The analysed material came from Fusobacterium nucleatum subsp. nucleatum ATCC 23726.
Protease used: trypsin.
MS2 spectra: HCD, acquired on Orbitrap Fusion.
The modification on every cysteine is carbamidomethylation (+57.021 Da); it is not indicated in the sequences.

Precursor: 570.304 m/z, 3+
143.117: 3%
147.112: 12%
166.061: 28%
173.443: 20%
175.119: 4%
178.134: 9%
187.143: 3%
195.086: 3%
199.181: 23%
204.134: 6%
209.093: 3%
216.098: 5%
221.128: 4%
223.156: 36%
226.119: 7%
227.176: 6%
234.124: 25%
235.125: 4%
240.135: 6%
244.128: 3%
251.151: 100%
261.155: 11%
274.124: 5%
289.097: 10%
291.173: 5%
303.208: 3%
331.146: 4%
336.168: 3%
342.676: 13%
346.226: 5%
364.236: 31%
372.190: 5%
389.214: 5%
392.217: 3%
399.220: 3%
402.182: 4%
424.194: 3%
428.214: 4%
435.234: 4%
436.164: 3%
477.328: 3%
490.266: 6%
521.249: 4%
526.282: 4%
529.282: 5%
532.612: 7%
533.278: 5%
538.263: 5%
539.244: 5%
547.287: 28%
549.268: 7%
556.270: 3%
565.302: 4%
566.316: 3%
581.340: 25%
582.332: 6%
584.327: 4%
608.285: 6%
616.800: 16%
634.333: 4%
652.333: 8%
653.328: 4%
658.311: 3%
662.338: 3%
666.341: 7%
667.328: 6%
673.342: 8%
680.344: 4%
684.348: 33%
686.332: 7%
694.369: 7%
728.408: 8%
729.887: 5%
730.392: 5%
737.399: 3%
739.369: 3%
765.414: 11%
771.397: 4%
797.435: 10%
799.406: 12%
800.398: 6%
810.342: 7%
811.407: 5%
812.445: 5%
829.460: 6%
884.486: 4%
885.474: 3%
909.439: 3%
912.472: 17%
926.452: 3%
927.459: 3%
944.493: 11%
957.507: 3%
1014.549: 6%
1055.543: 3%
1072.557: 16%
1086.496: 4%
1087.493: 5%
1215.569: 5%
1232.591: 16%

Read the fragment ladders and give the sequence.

The precursor sits at m/z 570.304 with charge 3+, so the neutral mass is 1707.890 Da.

Series: y; read from: C-terminus; start: water plus a proton (19.018):
y1 147.112: +128.094 = K
y2 261.155: +114.043 = N
y3 389.214: +128.059 = Q
y4 490.266: +101.052 = T
y5 547.287: +57.021 = G
y6 684.348: +137.061 = H
y7 797.435: +113.087 = L/I
y8 944.493: +147.058 = F
y(n) 1072.557: +128.064 = maybe Q, or A + G; order not shown
y(n) 1232.591: +160.034 = C(+57.02)
Remaining mass between the last y ion and MH+: 476.31 = residues left unassigned

Starting from a proton (1.007), the b series reads from the N-terminus:
b2 251.151: +250.144 = maybe H + L/I; order not shown
b3 364.236: +113.085 = L/I
b4 477.328: +113.092 = L/I
b6 694.369: +217.041 = maybe C(+57.02) + G; order not shown
b7 765.414: +71.045 = A
b8 912.472: +147.058 = F

The complement of y 1072.557 lies 57.02 from b 694.369: G

These singly charged ions give only part of the sequence: <250.144>LLCGAFLHGTQNK. L stands for leucine or isoleucine, which have the same mass.

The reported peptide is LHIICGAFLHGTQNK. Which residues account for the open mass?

The gap of 250.144 is LH, calculated 250.143.
The whole peptide comes to 1707.888 Da, against 1707.890 measured.

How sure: almost certain
Identified fragments:
mz,ion
147.112,y1 +K
261.155,y2 +N
389.214,y3 +Q
490.266,y4 +T
547.287,y5 +G
684.348,y6 +H
342.676,y6++
797.435,y7 +L
399.220,y7++
944.493,y8 +F
1072.557,y10 +GA
1232.591,y11 +C
616.800,y11++
673.342,y12++ +I
729.887,y13++ +I
532.612,y14+++ +H
251.151,b2 +LH
364.236,b3 +I
477.328,b4 +I
694.369,b6 +CG
765.414,b7 +A
912.472,b8 +F
244.128,y2-NH3
372.190,y3-NH3
529.282,y5-H2O
666.341,y6-H2O
667.328,y6-NH3
927.459,y8-NH3
1055.543,y10-NH3
1215.569,y11-NH3
608.285,y11-NH3++
346.226,b3-H2O
223.156,a2
884.486,a8
199.181,int(II-CO)
227.176,int(II)
274.124,int(IC)
289.097,int(CGA)
331.146,int(ICG)
402.182,int(ICGA)
424.194,int(HGTQ)
436.164,int(CGAF)
730.392,y13++ isotope